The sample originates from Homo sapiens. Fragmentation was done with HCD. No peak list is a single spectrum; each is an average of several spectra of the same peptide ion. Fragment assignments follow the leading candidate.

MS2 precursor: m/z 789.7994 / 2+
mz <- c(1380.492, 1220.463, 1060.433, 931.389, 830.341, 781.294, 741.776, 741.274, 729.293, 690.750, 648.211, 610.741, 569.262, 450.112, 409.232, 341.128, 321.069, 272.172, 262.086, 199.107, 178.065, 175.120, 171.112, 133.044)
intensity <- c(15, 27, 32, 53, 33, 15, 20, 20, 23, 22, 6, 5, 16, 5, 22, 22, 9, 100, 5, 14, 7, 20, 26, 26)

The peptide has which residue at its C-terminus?
R, arginine.

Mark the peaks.
175.120: y1, 272.172: y2, 409.232: y3, 569.262: y4, 729.293: y5, 830.341: y6, 931.389: y7, 1060.433: y8, 1220.463: y9, 610.741: y9(2+), 1380.492: y10, 690.750: y10(2+), 741.274: y11(2+), 199.107: b2, 648.211: b5, 341.128: b3-H2O, 171.112: a2, 781.294: precursor-NH3(2+), 262.086: TC[+57.0215] internal, 321.069: C[+57.0215]C[+57.0215] internal, 450.112: C[+57.0215]C[+57.0215]E internal, 133.044: C(cam) immonium, 741.776: y11(2+) M+1

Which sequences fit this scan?
- PTC[+57.0215]C[+57.0215]ETTC[+57.0215]C[+57.0215]HPR [0.99]

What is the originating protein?
Keratin-associated protein 4-7 (KRTAP4-7, Q9BYR0), residues 67 to 78.

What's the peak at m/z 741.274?
Ion y11(2+) is the peak at m/z 741.274: the last 11 residues (TCCETTCCHPR), charge 2+.

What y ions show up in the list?
y1, y2, y3, y4, y5, y6, y7, y8, y9, y10 and y11.